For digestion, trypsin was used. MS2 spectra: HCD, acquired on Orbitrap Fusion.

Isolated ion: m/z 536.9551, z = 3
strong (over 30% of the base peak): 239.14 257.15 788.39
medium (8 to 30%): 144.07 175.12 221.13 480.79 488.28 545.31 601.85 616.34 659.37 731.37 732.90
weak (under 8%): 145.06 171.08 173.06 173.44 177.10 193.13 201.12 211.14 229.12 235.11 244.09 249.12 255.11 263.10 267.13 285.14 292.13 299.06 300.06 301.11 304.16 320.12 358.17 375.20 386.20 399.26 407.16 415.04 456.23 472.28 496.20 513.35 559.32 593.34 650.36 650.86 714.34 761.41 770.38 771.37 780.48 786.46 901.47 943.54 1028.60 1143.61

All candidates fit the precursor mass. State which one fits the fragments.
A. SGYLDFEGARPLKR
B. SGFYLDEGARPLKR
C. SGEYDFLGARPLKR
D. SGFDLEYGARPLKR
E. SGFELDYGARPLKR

D, SGFDLEYGARPLKR.

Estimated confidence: 99%
Fragment matches: {"659.37": "y11 2+", "601.85": "y10 2+", "175.12": "y1", "480.79": "y8 2+", "545.31": "y9 2+", "732.90": "y12 2+", "761.41": "y13 2+", "145.06": "b2", "513.35": "y4", "650.86": "y11-NH3 2+", "943.54": "y8-NH3", "780.48": "y7-NH3", "407.16": "b4", "399.26": "y7 2+", "593.34": "y10-NH3 2+", "472.28": "y8-NH3 2+", "292.13": "b3", "320.12": "internal GFD", "650.36": "y11-H2O 2+"}